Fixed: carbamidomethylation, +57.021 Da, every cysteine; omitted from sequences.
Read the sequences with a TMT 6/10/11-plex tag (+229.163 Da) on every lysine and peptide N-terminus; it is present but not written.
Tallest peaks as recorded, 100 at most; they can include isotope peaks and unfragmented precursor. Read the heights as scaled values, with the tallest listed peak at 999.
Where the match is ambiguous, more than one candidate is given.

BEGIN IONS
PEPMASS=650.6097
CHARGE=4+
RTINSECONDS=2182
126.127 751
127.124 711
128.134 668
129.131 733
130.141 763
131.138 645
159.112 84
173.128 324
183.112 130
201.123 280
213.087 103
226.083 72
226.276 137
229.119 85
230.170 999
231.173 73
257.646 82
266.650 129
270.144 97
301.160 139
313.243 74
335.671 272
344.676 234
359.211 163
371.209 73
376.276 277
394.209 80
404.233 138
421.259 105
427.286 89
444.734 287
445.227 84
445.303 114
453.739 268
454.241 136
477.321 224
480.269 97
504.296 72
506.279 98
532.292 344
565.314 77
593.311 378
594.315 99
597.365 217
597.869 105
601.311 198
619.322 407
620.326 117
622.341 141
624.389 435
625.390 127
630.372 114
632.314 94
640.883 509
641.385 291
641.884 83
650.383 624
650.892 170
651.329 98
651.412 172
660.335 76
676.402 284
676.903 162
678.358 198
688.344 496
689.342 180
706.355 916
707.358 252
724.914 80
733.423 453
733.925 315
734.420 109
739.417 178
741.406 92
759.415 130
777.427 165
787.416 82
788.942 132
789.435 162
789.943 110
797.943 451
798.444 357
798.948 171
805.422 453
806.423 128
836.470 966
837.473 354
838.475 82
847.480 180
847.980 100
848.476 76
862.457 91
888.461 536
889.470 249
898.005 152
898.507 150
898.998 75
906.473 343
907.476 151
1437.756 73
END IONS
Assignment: SSQSSVTVENASKPDFTK, probability 99%
Molecular formula: C104[13C]12H190N25[15N]3O38 | Bonds covered: 16 of 17 | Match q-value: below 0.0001 | Species: Homo sapiens | Observed mass: 2598.410 Da | Order not fixed by the main ion series: S1-S2
Peaks accounted for: 126.13 is reporter | 127.12 is reporter | 128.13 is reporter | 129.13 is reporter | 130.14 is reporter | 131.14 is reporter | 173.13 is internal VT-CO | 183.11 is internal VT-H2O | 201.12 is internal VT | 213.09 is internal PD | 229.12 is internal VE | 230.17 is tag ion | 231.17 is tag ion M+1 | 376.28 is y1 | 404.23 is b2 | 477.32 is y2 | 504.30 is a3 | 532.29 is b3 | 565.31 is y11+++ | 597.37 is y6++ | 597.87 is y6++ M+1 | 601.31 is b4-H2O | 619.32 is b4 | 620.33 is b4 M+1 | 624.39 is y3 | 625.39 is y3 M+1 | 630.37 is internal NASK | 640.88 is y7++ | 641.39 is y7++ M+1 | 641.88 is y7++ M+2 | 676.40 is y8++ | 676.90 is y8++ M+1 | 678.36 is a5 | 688.34 is b5-H2O | 689.34 is b5-H2O M+1 | 706.36 is b5 | 707.36 is b5 M+1 | 724.91 is y9-NH3++ | 733.42 is y9++ | 733.93 is y9++ M+1 | 739.42 is y4 | 777.43 is a6 | 787.42 is b6-H2O | 788.94 is y10-H2O++ | 789.44 is y10-NH3++ | 789.94 is y10-NH3++ M+1 | 797.94 is y10++ | 798.44 is y10++ M+1 | 798.95 is y10++ M+2 | 805.42 is b6 | 806.42 is b6 M+1 | 836.47 is y5 | 837.47 is y5 M+1 | 838.48 is y5 M+2 | 847.48 is y11++ | 847.98 is y11++ M+1 | 848.48 is y11++ M+2 | 888.46 is b7-H2O | 889.47 is b7-H2O M+1 | 898.01 is y12++ | 898.51 is y12++ M+1 | 906.47 is b7 | 907.48 is b7 M+1

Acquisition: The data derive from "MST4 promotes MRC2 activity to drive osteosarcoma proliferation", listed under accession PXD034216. Sample origin: Homo sapiens. Recorded for this sample: strain: SaOS-2; material: osteosarcoma cells; tmt mix: MST4 overexpression and empty vector control, three replicates each. The digest was prepared with trypsin. Peptides were fragmented with HCD and the spectra were recorded on Orbitrap Fusion.